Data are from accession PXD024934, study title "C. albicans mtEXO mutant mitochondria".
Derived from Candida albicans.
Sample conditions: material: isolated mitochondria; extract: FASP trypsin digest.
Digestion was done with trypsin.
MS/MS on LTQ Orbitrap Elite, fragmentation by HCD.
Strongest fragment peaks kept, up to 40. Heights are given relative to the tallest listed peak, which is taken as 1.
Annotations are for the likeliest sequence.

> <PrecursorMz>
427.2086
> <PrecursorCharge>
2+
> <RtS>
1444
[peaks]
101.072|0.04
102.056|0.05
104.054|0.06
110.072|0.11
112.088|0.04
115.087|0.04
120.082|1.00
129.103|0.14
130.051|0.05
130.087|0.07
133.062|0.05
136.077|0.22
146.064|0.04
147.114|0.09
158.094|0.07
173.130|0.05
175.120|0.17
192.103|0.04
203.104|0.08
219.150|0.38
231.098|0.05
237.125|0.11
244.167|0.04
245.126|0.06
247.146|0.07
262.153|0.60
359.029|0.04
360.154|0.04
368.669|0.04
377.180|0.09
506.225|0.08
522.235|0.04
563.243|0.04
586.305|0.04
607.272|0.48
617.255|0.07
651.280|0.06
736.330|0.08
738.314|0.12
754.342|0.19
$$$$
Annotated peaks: 175.120 is y1, 262.153 is y2, 377.180 is y3, 506.225 is y4, 607.272 is y5, 754.342 is y6, 247.146 is b2, 158.094 is y1-17, 245.126 is y2-17, 360.154 is y3-17, 736.330 is y6-18, 368.669 is y6-18(2+), 219.150 is a2, 203.104 is internal TE-28, 231.098 is internal TE, 102.056 is immonium E, 112.088 is immonium R-17, 120.082 is immonium F
First choice: VFTEDSR
Assignment confidence: near certain, 99%
Mods: none; Calculated monoisotopic mass: 852.3977 Da; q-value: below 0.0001; Protein: NADH dehydrogenase (Ubiquinone) complex I, assembly factor 6 (NDU1, A0A1D8PJ15); Residues whose order the peaks leave open: none